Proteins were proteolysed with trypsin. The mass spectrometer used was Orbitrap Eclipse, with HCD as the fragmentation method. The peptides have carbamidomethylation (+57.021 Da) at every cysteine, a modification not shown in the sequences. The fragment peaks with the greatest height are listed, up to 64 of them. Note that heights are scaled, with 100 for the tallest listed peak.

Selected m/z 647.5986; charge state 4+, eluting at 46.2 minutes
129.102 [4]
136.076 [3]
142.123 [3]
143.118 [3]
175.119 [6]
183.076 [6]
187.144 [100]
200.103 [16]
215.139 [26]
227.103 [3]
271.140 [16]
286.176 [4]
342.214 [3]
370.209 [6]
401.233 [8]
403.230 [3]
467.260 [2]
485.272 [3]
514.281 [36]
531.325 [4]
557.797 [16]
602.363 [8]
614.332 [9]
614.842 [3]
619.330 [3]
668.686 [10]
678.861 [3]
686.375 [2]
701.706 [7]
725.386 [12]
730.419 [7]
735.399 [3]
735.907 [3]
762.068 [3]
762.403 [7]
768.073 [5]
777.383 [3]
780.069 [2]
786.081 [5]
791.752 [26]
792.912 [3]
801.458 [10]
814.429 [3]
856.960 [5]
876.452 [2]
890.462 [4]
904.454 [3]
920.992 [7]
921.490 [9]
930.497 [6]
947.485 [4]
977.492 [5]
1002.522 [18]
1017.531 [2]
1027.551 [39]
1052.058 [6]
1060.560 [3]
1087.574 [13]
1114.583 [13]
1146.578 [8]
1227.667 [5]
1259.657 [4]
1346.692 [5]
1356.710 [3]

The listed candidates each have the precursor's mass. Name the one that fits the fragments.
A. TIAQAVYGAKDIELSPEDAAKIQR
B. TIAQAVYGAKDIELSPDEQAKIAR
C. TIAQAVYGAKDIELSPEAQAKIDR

The answer is C. How many b and y ions does each candidate match? 28 for A, 25 for B and 31 for C.

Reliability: 0.99
Ions assigned: 175.119 is y1; 403.230 is y3; 531.325 is y4; 602.363 is y5; 730.419 is y6; 801.458 is y7; 401.233 is y7++; 930.497 is y8; 1027.551 is y9; 514.281 is y9++; 1114.583 is y10; 557.797 is y10++; 1227.667 is y11; 614.332 is y11++; 1356.710 is y12; 678.861 is y12++; 735.399 is y13++; 792.912 is y14++; 856.960 is y15++; 920.992 is y17++; 1002.522 is y18++; 668.686 is y18+++; 1052.058 is y19++; 701.706 is y19+++; 1087.574 is y20++; 725.386 is y20+++; 768.073 is y21+++; 791.752 is y22+++; 215.139 is b2; 286.176 is b3; 485.272 is b5; 467.260 is b5-H2O; 187.144 is a2; 200.103 is internal AQ; 227.103 is internal PE; 271.140 is internal AQA; 370.209 is internal AQAV; 136.076 is imm Y; 735.907 is y13++ isotope; 921.490 is y17++ isotope